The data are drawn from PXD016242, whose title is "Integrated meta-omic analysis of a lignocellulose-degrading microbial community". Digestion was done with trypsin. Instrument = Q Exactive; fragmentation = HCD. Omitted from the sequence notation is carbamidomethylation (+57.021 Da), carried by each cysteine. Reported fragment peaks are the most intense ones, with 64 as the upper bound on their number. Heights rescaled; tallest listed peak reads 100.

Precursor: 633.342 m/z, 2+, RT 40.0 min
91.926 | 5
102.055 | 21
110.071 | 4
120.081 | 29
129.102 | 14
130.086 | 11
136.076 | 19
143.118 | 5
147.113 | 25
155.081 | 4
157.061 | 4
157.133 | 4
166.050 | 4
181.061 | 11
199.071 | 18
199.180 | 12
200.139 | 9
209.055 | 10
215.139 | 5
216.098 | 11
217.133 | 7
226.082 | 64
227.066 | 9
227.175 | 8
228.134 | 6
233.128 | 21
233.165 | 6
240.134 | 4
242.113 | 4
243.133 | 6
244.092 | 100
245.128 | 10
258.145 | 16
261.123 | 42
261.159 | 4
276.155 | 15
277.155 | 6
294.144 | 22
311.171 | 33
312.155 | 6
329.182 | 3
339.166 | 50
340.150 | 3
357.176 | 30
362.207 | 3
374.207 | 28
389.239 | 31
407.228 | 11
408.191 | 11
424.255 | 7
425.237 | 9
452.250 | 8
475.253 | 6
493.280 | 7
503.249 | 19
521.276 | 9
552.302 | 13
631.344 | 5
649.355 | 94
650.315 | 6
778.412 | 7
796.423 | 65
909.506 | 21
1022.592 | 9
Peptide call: ENLLFPYLEK
Chance of being right: 0.70
Alternatives: ENLIFPYLEK, 0.30
Leucine and isoleucine cannot be told apart here.
Measured neutral mass: 1264.669 Da
Assignments under the best match:
  244.092 b2+
  649.355 y5+
  796.423 y6+
  226.082 b2-H2O+
  339.166 b3-H2O+
  261.123 int PY
  389.239 y3+
  357.176 b3+
  120.081 F immonium
  374.207 int PYL
  147.113 y1+
  233.128 int PY-CO
  102.055 a1+
  909.506 y7+
  136.076 Y immonium
  503.249 int PYLE
  258.145 y2-H2O+
  276.155 y2+
  129.102 y1-H2O+
  552.302 y4+
  199.180 int LL-CO
  408.191 int FPY
  216.098 a2+
  130.086 y1-NH3+
  245.128 int FP
  227.066 b2-NH3+
  521.276 int LFPY
  200.139 int NL-CO
  1022.592 y8+
  227.175 int LL
  452.250 b4-H2O+
  778.412 y6-H2O+
  217.133 int FP-CO
  233.165 int LF-CO
  228.134 int NL
  243.133 int LE
  277.155 int YL
  215.139 int LE-CO
  631.344 y5-H2O+
  261.159 int LF
  340.150 b3-NH3+
  329.182 a3+